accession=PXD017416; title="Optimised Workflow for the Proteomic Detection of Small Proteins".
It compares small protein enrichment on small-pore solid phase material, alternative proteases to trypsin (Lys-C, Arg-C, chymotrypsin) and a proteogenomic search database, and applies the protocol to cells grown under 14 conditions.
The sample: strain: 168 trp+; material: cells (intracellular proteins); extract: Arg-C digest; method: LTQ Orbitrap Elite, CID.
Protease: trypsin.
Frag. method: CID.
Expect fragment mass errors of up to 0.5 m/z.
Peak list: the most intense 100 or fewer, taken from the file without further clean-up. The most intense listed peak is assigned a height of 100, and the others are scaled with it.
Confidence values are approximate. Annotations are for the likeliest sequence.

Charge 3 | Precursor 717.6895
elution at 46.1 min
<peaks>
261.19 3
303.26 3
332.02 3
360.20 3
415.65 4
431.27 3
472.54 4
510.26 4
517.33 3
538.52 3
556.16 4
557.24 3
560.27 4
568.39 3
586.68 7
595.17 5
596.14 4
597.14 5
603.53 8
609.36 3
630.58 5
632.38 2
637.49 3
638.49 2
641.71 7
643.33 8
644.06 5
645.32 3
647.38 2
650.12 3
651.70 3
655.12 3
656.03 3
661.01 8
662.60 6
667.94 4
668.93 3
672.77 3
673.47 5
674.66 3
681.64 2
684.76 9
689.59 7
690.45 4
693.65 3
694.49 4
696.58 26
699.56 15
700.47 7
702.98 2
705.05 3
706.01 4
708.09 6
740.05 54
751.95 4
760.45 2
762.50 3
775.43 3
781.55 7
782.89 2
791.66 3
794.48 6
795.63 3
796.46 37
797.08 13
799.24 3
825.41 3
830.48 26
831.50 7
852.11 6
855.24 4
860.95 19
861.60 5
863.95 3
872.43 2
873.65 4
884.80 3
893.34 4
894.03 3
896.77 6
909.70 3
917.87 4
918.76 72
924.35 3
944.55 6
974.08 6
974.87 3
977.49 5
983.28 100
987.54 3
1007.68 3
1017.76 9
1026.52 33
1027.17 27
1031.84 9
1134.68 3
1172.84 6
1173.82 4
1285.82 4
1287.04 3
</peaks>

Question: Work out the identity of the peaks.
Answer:
- 303.26: y2
- 830.48: y7
- 661.01: y11^2
- 696.58: y12^2
- 740.05: y13^2
- 796.46: y14^2
- 860.95: y15^2
- 918.76: y16^2
- 983.28: y17^2
- 1026.52: y18^2
- 684.76: y18^3
- 431.27: b4
- 560.27: b5
- 760.45: b7
- 1017.76: y18-18^2

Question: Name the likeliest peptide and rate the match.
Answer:
  VSEDELSADYVIPAPFDKR, 0.99

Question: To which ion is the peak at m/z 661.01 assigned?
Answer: Identity of m/z 661.01: y11^2 - the last 11 residues (DYVIPAPFDKR), charge 2+.